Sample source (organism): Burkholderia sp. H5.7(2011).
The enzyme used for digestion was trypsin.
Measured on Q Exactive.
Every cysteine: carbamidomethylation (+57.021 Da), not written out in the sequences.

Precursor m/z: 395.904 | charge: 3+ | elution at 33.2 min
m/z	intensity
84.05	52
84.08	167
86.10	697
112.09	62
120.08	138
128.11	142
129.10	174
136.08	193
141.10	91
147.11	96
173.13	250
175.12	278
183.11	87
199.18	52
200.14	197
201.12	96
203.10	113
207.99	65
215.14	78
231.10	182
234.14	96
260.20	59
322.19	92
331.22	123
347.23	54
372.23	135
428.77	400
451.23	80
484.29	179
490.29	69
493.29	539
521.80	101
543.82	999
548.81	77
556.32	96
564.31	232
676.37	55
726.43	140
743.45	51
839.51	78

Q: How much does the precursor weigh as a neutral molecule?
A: Multiplying (m/z − 1.00728) by 3 gives a neutral mass of 1184.690 Da.

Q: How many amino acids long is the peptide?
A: 10 residues long.

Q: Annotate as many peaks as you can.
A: 175.12 (y(1) +R) | 331.22 (y(2) +R) | 372.23 (y(6) 2+) | 428.77 (y(7) 2+ +L) | 493.29 (y(8) 2+ +E) | 543.82 (y(9) 2+ +T) | 201.12 (b(2) +VT) | 556.32 (y(4)-NH3) | 839.51 (y(7)-NH3) | 484.29 (y(8)-H2O 2+) | 183.11 (b(2)-H2O) | 173.13 (a(2)) | 203.10 (int(TE-CO)) | 231.10 (int(TE)) | 84.05 (imm(E-H2O)) | 86.10 (imm(L/I)) | 112.09 (imm(R-NH3))

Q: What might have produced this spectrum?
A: VTELGLLERR
How sure: almost certain, 99%
Other contenders: none

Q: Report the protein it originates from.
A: MerR HTH regulatory family protein (DM43_610, A0AA88Z0P4, Burkholderia cepacia), residues 136 to 145; it is shared, with other genes numbering 5.